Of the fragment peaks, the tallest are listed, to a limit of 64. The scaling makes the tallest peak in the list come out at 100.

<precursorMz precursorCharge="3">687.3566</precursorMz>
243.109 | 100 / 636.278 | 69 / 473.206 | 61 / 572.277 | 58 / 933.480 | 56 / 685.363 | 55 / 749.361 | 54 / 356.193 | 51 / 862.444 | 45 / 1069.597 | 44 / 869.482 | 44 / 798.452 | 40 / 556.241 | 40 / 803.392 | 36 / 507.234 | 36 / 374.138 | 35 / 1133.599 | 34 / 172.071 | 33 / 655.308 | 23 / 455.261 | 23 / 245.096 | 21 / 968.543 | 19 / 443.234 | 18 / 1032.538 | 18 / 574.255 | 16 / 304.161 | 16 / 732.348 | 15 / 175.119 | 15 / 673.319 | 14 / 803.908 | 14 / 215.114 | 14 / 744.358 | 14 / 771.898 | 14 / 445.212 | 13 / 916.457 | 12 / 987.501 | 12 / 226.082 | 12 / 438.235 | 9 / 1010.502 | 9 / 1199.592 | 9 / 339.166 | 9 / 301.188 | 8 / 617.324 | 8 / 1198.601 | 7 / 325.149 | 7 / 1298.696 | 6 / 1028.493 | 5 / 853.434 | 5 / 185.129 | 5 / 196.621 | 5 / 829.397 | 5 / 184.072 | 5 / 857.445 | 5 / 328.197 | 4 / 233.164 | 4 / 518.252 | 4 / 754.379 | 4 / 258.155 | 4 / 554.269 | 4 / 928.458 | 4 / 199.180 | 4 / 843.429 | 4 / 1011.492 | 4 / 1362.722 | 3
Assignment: NGAIVPM[Oxidation]EVTVALLENAM[Oxidation]R, probability 99%
Mods: oxidation on M7 and oxidation on M18
Theoretical neutral mass: 2059.0442 Da
Explained intensity: 75%
Cleavages seen: 11 of 18
Protein match: Uridylate kinase (SMACR_00632, A0A8S8ZXP7)
Position in protein: 192-210
Measured neutral mass: 2059.048 Da
Order not shown by the fragments: N1-G2, P6-V9, T10-V11, N16-M18
Peak identities: 175.119 = y1, 507.234 = y4, 636.278 = y5, 749.361 = y6, 862.444 = y7, 933.480 = y8, 1133.599 = y10, 172.071 = b2, 243.109 = b3, 356.193 = b4, 455.261 = b5, 258.155 = y2-64, 443.234 = y4-64, 572.277 = y5-64, 685.363 = y6-64, 798.452 = y7-64, 869.482 = y8-64, 916.457 = y8-17, 1069.597 = y10-64, 226.082 = b3-17, 339.166 = b4-17, 438.235 = b5-17, 1010.502 = b10-18, 215.114 = a3, 328.197 = a4, 185.129 = internal-AI, 245.096 = internal-PM[Oxidation], 374.138 = internal-PM[Oxidation]E, 473.206 = internal-VPM[Oxidation]E, 574.255 = internal-PM[Oxidation]EVT, 673.319 = internal-PM[Oxidation]EVTV

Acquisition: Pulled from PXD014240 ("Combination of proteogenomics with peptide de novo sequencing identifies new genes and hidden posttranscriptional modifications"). Organism: Sordaria macrospora. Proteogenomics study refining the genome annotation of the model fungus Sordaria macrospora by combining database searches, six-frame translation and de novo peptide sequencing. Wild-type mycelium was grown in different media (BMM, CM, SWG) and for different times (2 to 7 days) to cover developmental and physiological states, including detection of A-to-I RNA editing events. Sample conditions: strain: R19027 (wild type); genotype: wild type; genome: PRJNA391581; material: mycelium; time: 7 days; medium: BMM liquid medium; method: trypsin digestion, pH 8. The digestion used trypsin.